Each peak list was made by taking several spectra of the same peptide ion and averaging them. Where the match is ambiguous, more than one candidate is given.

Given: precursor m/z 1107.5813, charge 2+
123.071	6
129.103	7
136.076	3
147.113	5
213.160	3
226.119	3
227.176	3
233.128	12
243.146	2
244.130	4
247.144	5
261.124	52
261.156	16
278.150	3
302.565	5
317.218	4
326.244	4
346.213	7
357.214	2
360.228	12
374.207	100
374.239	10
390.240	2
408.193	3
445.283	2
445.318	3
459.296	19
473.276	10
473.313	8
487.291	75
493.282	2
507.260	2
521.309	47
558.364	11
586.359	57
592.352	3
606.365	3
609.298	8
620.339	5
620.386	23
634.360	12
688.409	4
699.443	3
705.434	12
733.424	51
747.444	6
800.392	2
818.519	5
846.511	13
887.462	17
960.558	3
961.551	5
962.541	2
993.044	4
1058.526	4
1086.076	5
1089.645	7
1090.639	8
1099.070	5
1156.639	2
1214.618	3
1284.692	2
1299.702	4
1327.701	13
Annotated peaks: 129.103 (y1-H2O) | 147.113 (y1) | 317.218 (y3) | 887.462 (y8) | 1058.526 (b9) | 1099.070 (parent-NH3²⁺) | 1156.639 (y11) | 1214.618 (b11) | 1299.702 (a12) | 1327.701 (b12)
Proposed peptides:
1) GEPLSFR[+43.0058]LDGVIPGWTEGLK [good]
Modified residues: carbamylation on R7; Elemental formula: C101H156N26O30; Matched intensity: 8%; Protein match: FKBP-type peptidyl-prolyl cis-trans isomerase FkpA (fkpA, P45523); Position in protein: 188-207; Order taken from the database: G1-D9, G10-V11, P13-E17, G18-L19

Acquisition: The origin of the sample is Escherichia coli. Fragmentation technique: HCD.